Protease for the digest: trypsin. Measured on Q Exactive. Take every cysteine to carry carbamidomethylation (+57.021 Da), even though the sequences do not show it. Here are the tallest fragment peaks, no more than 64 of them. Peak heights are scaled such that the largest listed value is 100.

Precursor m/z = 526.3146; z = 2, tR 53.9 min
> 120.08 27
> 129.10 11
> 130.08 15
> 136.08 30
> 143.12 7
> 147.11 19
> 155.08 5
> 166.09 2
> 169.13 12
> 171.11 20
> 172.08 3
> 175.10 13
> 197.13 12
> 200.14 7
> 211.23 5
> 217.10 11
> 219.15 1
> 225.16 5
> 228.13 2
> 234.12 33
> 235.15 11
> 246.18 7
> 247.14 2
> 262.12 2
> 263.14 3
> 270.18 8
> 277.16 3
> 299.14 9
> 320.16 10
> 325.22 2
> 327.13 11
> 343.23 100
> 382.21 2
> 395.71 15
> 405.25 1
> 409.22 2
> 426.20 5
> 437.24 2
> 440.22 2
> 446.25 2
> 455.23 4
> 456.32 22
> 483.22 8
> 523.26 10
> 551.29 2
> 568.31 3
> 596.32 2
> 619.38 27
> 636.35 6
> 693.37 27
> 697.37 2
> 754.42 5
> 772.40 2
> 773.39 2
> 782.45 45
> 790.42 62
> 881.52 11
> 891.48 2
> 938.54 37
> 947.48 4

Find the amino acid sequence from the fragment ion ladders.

With a charge of 2+, the precursor at m/z 526.3146 amounts to 1050.615 Da as a neutral molecule.

We read the y series from the C-terminus, starting from water plus a proton (19.018):
y1 147.11: +128.09 = K
y2 246.18: +99.07 = V
y3 343.23: +97.05 = P
y4 456.32: +113.09 = L/I
y5 619.38: +163.06 = Y
y6 782.45: +163.07 = Y
y7 881.52: +99.07 = V
y8 938.54: +57.02 = G
Remainder from the last y ion to MH+: 113.08 = L/I

b ions, from the N-terminus, starting at a proton (1.007):
b2 171.11: +170.10 = a gap, perhaps A + V, or G + L/I
b3 270.18: +99.07 = V

This spectrum was matched to LGVYYLPVK, which has a computed mass of 1050.611 Da. Caveat: nothing in these steps tells L from I.

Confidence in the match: near certain
Fragment matches: 129.10 [y1-H2O+]; 136.08 [immonium Y]; 143.12 [a2+]; 147.11 [y1+]; 169.13 [internal PV-CO]; 171.11 [b2+]; 197.13 [internal PV]; 235.15 [internal VY-CO]; 246.18 [y2+]; 263.14 [internal VY]; 270.18 [b3+]; 277.16 [internal YL]; 299.14 [internal YY-CO]; 320.16 [internal GVY]; 325.22 [y3-H2O+]; 327.13 [internal YY]; 343.23 [y3+]; 426.20 [internal VYY]; 440.22 [internal YYL]; 456.32 [y4+]; 483.22 [internal GVYY]; 619.38 [y5+]; 782.45 [y6+]; 881.52 [y7+]; 938.54 [y8+]